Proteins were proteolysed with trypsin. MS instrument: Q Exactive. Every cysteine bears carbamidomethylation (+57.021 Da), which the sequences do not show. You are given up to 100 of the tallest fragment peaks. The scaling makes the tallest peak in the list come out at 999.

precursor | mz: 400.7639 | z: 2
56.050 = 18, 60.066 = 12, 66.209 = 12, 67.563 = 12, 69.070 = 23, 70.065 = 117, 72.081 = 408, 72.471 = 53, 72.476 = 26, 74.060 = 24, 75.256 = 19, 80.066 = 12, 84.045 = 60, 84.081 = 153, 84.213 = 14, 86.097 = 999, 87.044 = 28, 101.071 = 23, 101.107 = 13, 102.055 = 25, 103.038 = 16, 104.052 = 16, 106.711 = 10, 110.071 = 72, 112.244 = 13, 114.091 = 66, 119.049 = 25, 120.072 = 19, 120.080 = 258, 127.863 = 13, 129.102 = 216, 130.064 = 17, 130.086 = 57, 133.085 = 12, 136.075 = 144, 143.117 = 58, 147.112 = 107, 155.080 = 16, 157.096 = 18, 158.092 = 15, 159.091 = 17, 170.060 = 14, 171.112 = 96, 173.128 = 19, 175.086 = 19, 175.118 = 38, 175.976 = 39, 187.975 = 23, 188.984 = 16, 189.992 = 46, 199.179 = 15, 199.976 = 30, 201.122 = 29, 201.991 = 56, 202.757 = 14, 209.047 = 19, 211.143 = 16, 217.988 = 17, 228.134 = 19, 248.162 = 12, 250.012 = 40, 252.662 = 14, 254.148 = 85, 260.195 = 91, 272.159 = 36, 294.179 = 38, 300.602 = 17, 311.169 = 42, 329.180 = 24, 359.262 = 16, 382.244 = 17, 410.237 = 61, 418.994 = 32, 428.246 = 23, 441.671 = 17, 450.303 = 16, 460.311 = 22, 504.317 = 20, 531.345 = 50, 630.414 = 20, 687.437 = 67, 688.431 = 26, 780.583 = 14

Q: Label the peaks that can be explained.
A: Imm-L/I = 86.097 | Imm-V = 72.081 | y1-H2O = 129.102 | Imm-K-NH3 = 84.081 | y1 = 147.112 | b2 = 171.112 | y2 = 260.195 | internal VAT-H2O = 254.148 | y7 = 687.437 | a2 = 143.117 | y1-NH3 = 130.086 | y5 = 531.345 | internal VAT = 272.159 | internal TV = 201.122 | Imm-T = 74.060 | internal GVAT = 329.180 | y4 = 460.311 | y6 = 630.414 | internal TV-CO = 173.128 | internal GVA = 228.134 | internal GV = 157.096 | y3 = 359.262 | Imm-K = 101.107

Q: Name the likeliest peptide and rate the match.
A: LGVATVIK (confident, 99%)

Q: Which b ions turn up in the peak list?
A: b2.

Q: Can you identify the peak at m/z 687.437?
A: Peak m/z 687.437 -> y7: the last 7 residues (GVATVIK), charge 1+.

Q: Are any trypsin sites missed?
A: Count: 0.